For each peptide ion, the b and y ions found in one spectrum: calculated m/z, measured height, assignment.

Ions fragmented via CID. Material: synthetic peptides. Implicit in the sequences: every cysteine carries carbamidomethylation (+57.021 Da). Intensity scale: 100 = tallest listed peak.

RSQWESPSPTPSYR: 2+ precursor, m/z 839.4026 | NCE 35
338.182 5 y2
372.199 3 b3
522.267 17 y4
528.249 2 b9^2
558.278 6 b4
560.767 2 y10^2
623.315 2 y5
627.299 2 b11^2
653.807 2 y11^2
670.815 17 b12^2
687.321 75 b5
720.367 13 y6
752.347 2 b13^2
761.352 2 y13^2
774.353 24 b6
807.400 19 y7
904.452 33 y8
958.438 32 b8
991.484 100 y9
1120.527 10 y10
1156.538 51 b10
1306.606 10 y11
1340.623 6 b12
1434.665 5 y12
1503.686 19 b13
1521.697 22 y13

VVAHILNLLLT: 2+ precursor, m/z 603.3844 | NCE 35
233.150 6 y2
346.234 2 y3
430.771 3 b8^2
459.318 1 y4
487.313 39 b9^2
520.324 1 b5
543.855 100 b10^2
573.361 2 y5
633.408 3 b6
747.451 3 b7
860.535 11 b8
973.619 37 b9
1086.703 2 b10

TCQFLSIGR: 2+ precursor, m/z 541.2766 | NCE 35
175.119 2 y1
232.140 15 y2
262.086 32 b2
345.224 15 y3
390.144 13 b3
410.737 2 y7^2
432.257 57 y4
490.753 14 y8^2
545.341 4 y5
650.297 25 b5
692.409 47 y6
737.329 6 b6
820.468 100 y7
850.413 4 b7
907.434 2 b8

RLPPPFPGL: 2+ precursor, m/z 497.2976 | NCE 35
270.192 7 b2
286.176 91 y3
367.245 2 b3
403.240 5 b7^2
431.750 6 b8^2
464.298 1 b4
627.350 2 y6
708.419 100 b6
724.403 8 y7

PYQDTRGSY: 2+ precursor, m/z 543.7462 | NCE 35
182.081 4 y1
261.123 32 b2
269.113 1 y2
292.145 3 y5^2
326.135 1 y3
381.182 4 b6^2
389.182 19 b3
409.693 1 b7^2
413.688 2 y7^2
453.209 19 b8^2
482.236 4 y4
495.220 9 y8^2
504.209 32 b4
583.283 51 y5
698.310 49 y6
761.358 5 b6
818.379 2 b7
826.369 100 y7
905.411 5 b8
989.432 23 y8

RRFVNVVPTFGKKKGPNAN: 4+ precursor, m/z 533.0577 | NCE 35
323.531 3 b8^3
337.198 4 b5^2
357.214 3 b9^3
364.706 4 y7^2
386.732 12 b6^2
387.884 4 y11^3
415.194 3 y4
420.235 4 y12^3
428.754 3 y8^2
436.267 28 b7^2
457.264 8 y9^2
460.278 3 b3
467.942 3 b12^3
472.215 7 y5
484.793 9 b8^2
486.281 1 y14^3
510.640 26 b13^3
524.295 100 y15^3
535.317 9 b9^2
553.339 14 b14^3
559.346 1 b4
572.346 11 b15^3
600.310 12 y6
604.697 7 b16^3
606.340 1 y17^3
608.851 29 b10^2
629.849 22 y12^2
637.362 49 b11^2
642.711 29 b17^3
666.390 41 b18^3
679.383 3 y13^2
701.409 26 b12^2
728.405 13 y7
765.457 5 b13^2
772.458 1 b6
856.500 1 y8
871.526 3 b7
913.521 3 y9

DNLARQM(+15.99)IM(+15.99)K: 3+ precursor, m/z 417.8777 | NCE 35
147.113 2 y1
230.077 21 b2
277.637 3 y4^2
285.653 1 b5^2
294.148 2 y2
341.667 4 y5^2
343.161 10 b3
419.717 5 y6^2
423.200 2 b7^2
455.236 100 y7^2
479.742 3 b8^2
511.778 61 y8^2
553.260 5 b9^2
554.268 5 y4
568.799 3 y9^2
682.326 3 y5

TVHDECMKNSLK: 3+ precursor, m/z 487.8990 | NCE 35
174.118 1 y3^2
201.123 4 b2
338.182 2 b3
440.723 4 y7^2
453.209 4 b4
461.272 6 y4
505.244 5 y8^2
558.234 2 b9^2
562.757 14 y9^2
589.367 1 y5
601.750 1 b10^2
631.287 100 y10^2
658.292 4 b11^2

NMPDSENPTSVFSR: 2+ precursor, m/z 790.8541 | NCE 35
409.219 4 y3
508.288 2 y4
518.757 3 y9^2
595.320 2 y5
619.786 4 y11^2
668.312 100 y12^2
674.245 3 b6
733.833 5 y13^2
907.463 4 y8
1036.506 1 y9
1123.538 2 y10
1172.489 2 b11
1335.618 11 y12

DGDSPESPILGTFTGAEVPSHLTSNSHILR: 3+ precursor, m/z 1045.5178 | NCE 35
375.115 2 b4
401.287 2 y3
520.796 2 y9^2
538.346 2 y4
601.210 5 b6
625.378 3 y5
681.368 23 y12^2
688.242 8 b7
730.902 6 y13^2
739.421 2 y6
785.295 2 b8
795.423 6 y14^2
826.453 4 y7
830.942 2 y15^2
859.453 4 y16^2
898.379 6 b9
909.977 8 y17^2
927.501 5 y8
983.511 14 y18^2
1011.463 15 b10
1034.035 13 y19^2
1062.545 41 y20^2
1068.484 2 b11
1104.526 2 b22^2
1119.087 36 y21^2
1155.050 2 b23^2
1169.532 2 b12
1175.629 7 y22^2
1198.566 2 b24^2
1224.156 100 y23^2
1264.676 2 y11
1267.672 29 y24^2
1299.104 2 b26^2
1316.600 6 b13
1332.193 8 y25^2
1361.728 9 y12
1367.633 2 b27^2
1417.648 1 b14
1424.235 6 y27^2
1460.797 1 y13
1474.670 2 b15
1480.717 2 b29^2
1545.707 1 b16
1674.749 1 b17
1773.818 2 b18

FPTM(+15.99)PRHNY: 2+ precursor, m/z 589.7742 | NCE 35
182.081 3 y1
245.128 12 b2
295.146 1 y4^2
296.124 10 y2
343.672 4 y5^2
346.176 17 b3
417.190 13 y6^2
433.183 12 y3
442.216 11 b7^2
467.714 67 y7^2
493.212 37 b4
499.237 73 b8^2
516.240 96 y8^2
686.337 100 y5
746.365 10 b6
833.372 27 y6
883.424 22 b7
934.420 36 y7
997.467 2 b8
1031.473 4 y8